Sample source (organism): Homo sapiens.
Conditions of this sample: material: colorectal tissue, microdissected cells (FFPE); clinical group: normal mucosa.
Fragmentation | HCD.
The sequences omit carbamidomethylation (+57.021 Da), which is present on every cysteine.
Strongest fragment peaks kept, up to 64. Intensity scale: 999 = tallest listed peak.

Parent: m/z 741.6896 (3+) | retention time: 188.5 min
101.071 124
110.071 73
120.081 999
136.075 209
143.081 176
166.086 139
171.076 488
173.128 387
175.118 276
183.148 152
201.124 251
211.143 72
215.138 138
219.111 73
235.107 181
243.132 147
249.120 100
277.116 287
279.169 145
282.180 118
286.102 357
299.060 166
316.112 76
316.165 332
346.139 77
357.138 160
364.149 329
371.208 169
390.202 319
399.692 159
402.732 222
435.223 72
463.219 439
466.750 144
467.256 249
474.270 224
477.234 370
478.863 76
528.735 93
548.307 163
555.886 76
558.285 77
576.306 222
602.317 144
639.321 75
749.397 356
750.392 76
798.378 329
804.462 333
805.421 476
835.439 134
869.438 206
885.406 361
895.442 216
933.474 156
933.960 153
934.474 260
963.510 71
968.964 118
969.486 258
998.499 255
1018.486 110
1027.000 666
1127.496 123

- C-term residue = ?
  The residue is arginine (R).

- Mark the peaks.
  101.071 → imm Q
120.081 → imm F
136.075 → imm Y
143.081 → a1
171.076 → b1
175.118 → y1
286.102 → b2
316.112 → int(DAE)
357.138 → b3
474.270 → y4
602.317 → y5
749.397 → y6
805.421 → y13++
869.438 → y14++
933.960 → y15++
963.510 → y8
969.486 → y16++
1018.486 → y17-NH3++
1027.000 → y17++

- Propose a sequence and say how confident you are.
  [Acetyl]-QDAEQPTRYETLFQALDR
Probability correct: 90%

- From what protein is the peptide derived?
  Mitochondrial adenyl nucleotide antiporter SLC25A24 (SLC25A24, Q6NUK1), residues 16 to 33.